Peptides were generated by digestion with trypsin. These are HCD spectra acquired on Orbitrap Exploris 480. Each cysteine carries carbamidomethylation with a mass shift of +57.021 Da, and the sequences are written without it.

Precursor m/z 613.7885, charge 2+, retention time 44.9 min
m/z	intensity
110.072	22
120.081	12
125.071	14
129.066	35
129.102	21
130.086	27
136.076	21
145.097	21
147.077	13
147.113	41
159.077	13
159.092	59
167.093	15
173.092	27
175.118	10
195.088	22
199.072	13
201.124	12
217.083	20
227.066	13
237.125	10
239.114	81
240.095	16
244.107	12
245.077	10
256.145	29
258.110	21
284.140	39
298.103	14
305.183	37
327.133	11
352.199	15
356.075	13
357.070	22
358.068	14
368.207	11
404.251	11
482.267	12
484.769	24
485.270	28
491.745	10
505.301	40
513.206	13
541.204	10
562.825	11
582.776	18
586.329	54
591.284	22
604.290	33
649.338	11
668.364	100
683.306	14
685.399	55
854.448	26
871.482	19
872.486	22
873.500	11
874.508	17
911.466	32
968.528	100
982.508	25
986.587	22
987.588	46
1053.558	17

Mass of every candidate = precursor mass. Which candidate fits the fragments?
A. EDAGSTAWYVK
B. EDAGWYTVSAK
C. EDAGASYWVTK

Selected: B, EDAGWYTVSAK. Count the b and y ions that match: 6 for A, 9 for B and 6 for C.

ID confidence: 99%
Interpreted peaks: 129.10 = y1-H2O+; 130.09 = y1-NH3+; 136.08 = Imm-Y; 147.11 = y1+; 159.09 = Imm-W; 201.12 = y2-NH3+; 217.08 = a2+; 227.07 = b2-H2O+; 245.08 = b2+; 298.10 = b3-H2O+; 305.18 = y3+; 404.25 = y4+; 505.30 = y5+; 541.20 = b5-H2O+; 668.36 = y6+; 854.45 = y7+; 911.47 = y8+; 982.51 = y9+